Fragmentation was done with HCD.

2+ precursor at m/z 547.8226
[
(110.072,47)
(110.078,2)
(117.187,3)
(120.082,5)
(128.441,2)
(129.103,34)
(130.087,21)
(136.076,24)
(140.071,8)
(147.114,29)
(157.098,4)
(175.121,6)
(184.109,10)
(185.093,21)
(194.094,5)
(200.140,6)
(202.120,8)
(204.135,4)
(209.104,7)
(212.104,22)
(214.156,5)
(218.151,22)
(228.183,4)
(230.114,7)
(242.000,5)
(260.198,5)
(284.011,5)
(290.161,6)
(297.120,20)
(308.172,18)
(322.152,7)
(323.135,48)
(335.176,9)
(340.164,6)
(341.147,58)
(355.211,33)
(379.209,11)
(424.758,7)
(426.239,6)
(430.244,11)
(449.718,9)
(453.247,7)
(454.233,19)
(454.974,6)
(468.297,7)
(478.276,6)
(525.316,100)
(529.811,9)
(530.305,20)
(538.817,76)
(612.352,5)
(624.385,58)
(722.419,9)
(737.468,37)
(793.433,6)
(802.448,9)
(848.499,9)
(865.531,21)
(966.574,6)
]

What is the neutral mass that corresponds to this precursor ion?
1093.631 Da, i.e. (m/z − 1.00728) × 2.

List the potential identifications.
QTQLVGLHAK (99%)

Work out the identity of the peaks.
Imm-H = 110.07, y1-H2O = 129.10, y1-NH3 = 130.09, y1 = 147.11, int. VG = 157.10, y2-H2O = 200.14, a2 = 202.12, int. HA = 209.10, b2-H2O = 212.10, y2 = 218.15, b2 = 230.11, int. GLH = 308.17, b3-H2O = 340.16, b3-NH3 = 341.15, y3 = 355.21, int. GLHA = 379.21, y8-NH3 2+ = 424.76, b8-H2O 2+ = 430.24, b4-H2O = 453.25, b4-NH3 = 454.23, y4 = 468.30, y5 = 525.32, precursor-H2O 2+ = 538.82, y6 = 624.39, b7-H2O = 722.42, y7 = 737.47, y8-NH3 = 848.50, y8 = 865.53, y9 = 966.57

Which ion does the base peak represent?
Peak at m/z 525.316, assigned y5: the last 5 residues (GLHAK), charge 1+.

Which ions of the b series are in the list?
b2.